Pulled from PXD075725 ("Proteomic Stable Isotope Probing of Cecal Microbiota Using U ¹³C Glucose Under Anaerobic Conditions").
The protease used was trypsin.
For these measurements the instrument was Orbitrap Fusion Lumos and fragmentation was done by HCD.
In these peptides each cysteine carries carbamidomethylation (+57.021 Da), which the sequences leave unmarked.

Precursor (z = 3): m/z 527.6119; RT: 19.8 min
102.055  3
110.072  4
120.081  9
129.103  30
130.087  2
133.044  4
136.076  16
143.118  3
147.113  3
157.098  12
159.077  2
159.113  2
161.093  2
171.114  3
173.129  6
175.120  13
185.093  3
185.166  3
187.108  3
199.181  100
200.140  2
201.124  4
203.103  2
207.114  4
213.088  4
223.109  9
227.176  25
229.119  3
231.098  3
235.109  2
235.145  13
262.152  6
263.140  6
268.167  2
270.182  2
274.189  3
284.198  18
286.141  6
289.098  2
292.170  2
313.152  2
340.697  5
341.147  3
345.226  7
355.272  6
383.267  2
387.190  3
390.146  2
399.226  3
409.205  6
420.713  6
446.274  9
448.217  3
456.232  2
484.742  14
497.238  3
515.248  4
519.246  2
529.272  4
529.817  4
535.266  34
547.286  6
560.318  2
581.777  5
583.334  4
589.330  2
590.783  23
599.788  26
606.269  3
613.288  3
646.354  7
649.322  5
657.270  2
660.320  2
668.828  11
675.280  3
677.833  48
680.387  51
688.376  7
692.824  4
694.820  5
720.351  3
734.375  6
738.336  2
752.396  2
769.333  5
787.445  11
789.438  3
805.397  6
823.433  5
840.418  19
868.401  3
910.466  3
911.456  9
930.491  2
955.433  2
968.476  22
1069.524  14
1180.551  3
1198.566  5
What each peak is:
- y1, 175.120
- y2, 274.189
- y3, 345.226
- y4, 446.274
- y5, 583.334
- y5++, 292.170
- y6, 680.387
- y6++, 340.697
- y7, 840.418
- y7++, 420.713
- y8, 911.456
- y8++, 456.232
- y9, 968.476
- y9++, 484.742
- y10, 1069.524
- y10++, 535.266
- y11, 1198.566
- y11++, 599.788
- y12++, 649.322
- y13++, 677.833
- y14++, 734.375
- b2, 227.176
- b3, 284.198
- b4, 383.267
- y11-H2O, 1180.551
- y11-H2O++, 590.783
- y13-H2O++, 668.828
- a2, 199.181
- a4, 355.272
- internal GV-CO, 129.103
- internal IG-CO, 143.118
- internal GV, 157.098
- internal TG, 159.077
- internal IG, 171.114
- internal VE-CO, 201.124
- internal ET-CO, 203.103
- internal ET-H2O, 213.088
- internal VE, 229.119
- internal ET, 231.098
- internal IGV, 270.182
- internal GVE, 286.141
- internal GAC, 289.098
- internal GVET, 387.190
- internal TGAC, 390.146
- internal IGVE, 399.226
- E immonium, 102.055
- H immonium, 110.072
- C(cam) immonium, 133.044
Plausible peptides: {"IIGVETGACPHTAVR": 0.99}
Mods: only the fixed ones
Calculated monoisotopic mass: 1579.8141 Da
Error: -0.1 ppm
Share of listed intensity explained: 73%
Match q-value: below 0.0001
Measured neutral mass: 1579.814 Da
Residues whose order the peaks leave open: none